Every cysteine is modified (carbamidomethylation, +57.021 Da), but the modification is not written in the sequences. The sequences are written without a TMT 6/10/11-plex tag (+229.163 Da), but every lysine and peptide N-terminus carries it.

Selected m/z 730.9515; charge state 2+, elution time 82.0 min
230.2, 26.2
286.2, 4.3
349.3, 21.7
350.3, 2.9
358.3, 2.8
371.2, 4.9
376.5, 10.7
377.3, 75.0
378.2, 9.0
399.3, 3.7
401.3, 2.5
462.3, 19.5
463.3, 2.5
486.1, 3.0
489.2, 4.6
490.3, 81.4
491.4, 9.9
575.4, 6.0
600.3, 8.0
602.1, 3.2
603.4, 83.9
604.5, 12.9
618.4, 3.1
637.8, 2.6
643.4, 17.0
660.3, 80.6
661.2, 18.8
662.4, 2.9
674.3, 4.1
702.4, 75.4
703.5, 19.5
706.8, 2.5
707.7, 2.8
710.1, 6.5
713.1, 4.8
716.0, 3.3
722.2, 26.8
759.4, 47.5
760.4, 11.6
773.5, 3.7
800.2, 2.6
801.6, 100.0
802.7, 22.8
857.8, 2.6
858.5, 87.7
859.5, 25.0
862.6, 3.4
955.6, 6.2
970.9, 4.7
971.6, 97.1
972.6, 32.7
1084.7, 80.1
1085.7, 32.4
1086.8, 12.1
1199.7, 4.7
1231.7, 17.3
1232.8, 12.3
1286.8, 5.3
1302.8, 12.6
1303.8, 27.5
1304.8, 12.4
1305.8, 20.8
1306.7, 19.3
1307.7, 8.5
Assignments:
349.3	a1+
358.3	y3-NH3+
371.2	y7-H2O++
377.3	b1+
378.2	b1+ isotope
462.3	a2+
489.2	y4-NH3+
490.3	b2+
491.4	b2+ isotope
575.4	a3+
603.4	b3+
604.5	b3+ isotope
643.4	y6-NH3+
660.3	y6+
661.2	y6+ isotope
702.4	b4+
703.5	b4+ isotope
722.2	parent-H2O++
759.4	y7+
760.4	y7+ isotope
773.5	a5+
801.6	b5+
802.7	b5+ isotope
858.5	y8+
859.5	y8+ isotope
955.6	b7+
971.6	y9+
972.6	y9+ isotope
1084.7	y10+
1085.7	y10+ isotope
1199.7	b9+
1286.8	b10+
Proposed sequence: FIIVVPGMISR (confident, 99%)
Chemical formula: C66[13C]4H118N15[15N]O15S | Theoretical neutral mass: 1459.8788 Da | Precursor error: +6.6 ppm | Explained intensity: 82% | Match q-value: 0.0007 | Protein: Sodium/myo-inositol cotransporter (SLC5A3, P53794) | Protein positions: 311-321 | Taxon: Homo sapiens | Observed mass: 1459.888 Da | Order taken from the database: P6-G7, M8-I9

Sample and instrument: The material is from Homo sapiens. Sample conditions: material: cells (streptavidin-enriched proximity-labeled proteins); genotype: doxycycline-inducible AT1R-APEX overexpression; extract: biotin-streptavidin enrichment; method: TMT multiplexed labeling, Orbitrap. Cleaved with trypsin. Fragmentation: CID. Fragment m/z values are accurate only to about 0.5.